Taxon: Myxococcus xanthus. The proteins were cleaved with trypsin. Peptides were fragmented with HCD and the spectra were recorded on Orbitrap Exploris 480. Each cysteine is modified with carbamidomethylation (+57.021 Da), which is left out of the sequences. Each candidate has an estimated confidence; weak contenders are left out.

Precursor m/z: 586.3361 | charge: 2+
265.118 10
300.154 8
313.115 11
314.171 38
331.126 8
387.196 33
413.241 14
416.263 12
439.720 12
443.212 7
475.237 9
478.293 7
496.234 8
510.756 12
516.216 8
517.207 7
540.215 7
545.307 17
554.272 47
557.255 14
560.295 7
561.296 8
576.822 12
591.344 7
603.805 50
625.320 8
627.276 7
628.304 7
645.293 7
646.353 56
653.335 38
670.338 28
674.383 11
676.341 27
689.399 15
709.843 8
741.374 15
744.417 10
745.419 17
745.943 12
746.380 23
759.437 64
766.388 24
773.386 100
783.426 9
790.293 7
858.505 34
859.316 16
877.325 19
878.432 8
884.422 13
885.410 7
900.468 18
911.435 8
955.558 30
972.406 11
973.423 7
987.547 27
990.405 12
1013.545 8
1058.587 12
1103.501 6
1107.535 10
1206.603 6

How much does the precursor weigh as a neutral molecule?
Mass (neutral) 1170.658 Da, computed as (m/z − 1.00728) × 2.

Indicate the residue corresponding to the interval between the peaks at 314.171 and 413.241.
The distance between the peaks is 99.070, which fits the residue mass of valine (V), 99.068.

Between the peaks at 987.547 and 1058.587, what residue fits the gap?
gap=71.040; residue=alanine (A); residue mass=71.037

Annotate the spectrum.
300.15 is internal AEV | 314.17 is b3 | 413.24 is b4 | 416.26 is y4 | 545.31 is y5 | 646.35 is y6 | 759.44 is y7 | 858.51 is y8 | 987.55 is y9 | 1058.59 is y10

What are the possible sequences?
1) LAEVLTEALGR (0.99)

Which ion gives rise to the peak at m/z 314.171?
Ion: b3. m/z: 314.171. Corresponds to the first 3 residues (LAE), charge 1+.